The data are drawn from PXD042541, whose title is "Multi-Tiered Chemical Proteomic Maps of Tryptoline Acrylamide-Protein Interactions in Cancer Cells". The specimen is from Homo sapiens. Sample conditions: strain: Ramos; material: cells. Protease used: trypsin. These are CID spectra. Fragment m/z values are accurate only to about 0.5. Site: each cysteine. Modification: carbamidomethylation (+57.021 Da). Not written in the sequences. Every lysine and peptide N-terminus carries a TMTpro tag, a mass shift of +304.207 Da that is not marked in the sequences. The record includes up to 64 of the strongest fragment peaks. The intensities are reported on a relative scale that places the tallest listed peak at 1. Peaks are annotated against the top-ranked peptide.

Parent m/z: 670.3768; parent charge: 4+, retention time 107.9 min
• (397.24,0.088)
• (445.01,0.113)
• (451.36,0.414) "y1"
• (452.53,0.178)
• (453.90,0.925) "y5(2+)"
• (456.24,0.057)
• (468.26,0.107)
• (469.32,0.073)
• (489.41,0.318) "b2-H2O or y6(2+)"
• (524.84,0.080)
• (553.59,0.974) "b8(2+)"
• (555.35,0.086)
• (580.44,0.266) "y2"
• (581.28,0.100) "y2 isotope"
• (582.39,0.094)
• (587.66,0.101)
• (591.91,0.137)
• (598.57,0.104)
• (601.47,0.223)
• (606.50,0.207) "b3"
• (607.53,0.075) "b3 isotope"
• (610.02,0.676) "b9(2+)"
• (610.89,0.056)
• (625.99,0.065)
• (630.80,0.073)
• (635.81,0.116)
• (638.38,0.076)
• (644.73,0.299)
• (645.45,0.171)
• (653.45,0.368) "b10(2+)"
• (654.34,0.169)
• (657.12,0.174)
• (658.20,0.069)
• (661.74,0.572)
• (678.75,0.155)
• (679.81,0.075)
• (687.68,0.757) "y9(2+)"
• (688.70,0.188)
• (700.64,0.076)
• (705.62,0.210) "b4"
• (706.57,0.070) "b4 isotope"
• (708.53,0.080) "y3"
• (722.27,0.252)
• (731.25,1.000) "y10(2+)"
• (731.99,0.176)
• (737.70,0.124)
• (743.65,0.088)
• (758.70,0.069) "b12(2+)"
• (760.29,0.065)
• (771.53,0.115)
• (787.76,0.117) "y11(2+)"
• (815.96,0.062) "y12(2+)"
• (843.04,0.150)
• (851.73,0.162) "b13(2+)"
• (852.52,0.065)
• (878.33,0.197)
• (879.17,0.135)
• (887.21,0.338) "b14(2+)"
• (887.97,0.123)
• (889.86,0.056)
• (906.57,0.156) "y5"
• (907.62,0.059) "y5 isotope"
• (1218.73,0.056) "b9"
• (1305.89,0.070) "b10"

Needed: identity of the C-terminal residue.
That is lysine (K).

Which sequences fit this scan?
TTVVNDNGLSPIWAPTQEK
Assignment confidence: 99%

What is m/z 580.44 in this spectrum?
Identity of m/z 580.44: y2 - the last 2 residues (EK), charge 1+.

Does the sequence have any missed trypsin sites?
None were missed.